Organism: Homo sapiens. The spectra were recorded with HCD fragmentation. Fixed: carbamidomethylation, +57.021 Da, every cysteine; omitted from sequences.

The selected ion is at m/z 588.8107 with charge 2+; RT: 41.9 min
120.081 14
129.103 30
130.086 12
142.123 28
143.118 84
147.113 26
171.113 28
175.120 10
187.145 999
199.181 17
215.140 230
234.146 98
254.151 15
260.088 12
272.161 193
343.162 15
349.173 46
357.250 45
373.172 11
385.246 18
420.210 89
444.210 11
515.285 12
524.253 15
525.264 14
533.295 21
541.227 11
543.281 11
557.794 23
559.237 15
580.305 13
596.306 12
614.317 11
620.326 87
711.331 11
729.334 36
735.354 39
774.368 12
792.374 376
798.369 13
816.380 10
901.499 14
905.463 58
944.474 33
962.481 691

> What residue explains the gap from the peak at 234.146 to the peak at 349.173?
Subtraction gives 115.027, which matches the residue mass of aspartate (D) (115.027).

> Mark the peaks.
y_1 147.11 | y_2 234.15 | y_3 349.17 | y_4 420.21 | y_5 533.30 | y_6 620.33 | y_7 735.35 | y_8 792.37 | y_9 905.46 | y_10 962.48 | b_2 215.14 | b_3 272.16 | b_4 385.25 | y_1-18 129.10 | y_1-17 130.09 | y_5-18 515.29 | y_8-18 774.37 | y_10-18 944.47 | b_3-18 254.15 | a_2 187.15 | a_4 357.25 | int(IG-28) 143.12 | int(IG) 171.11 | int(GDS) 260.09 | int(GIGD) 343.16 | int(IGDS) 373.17

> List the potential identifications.
- TIGIGDSIADSK (0.99)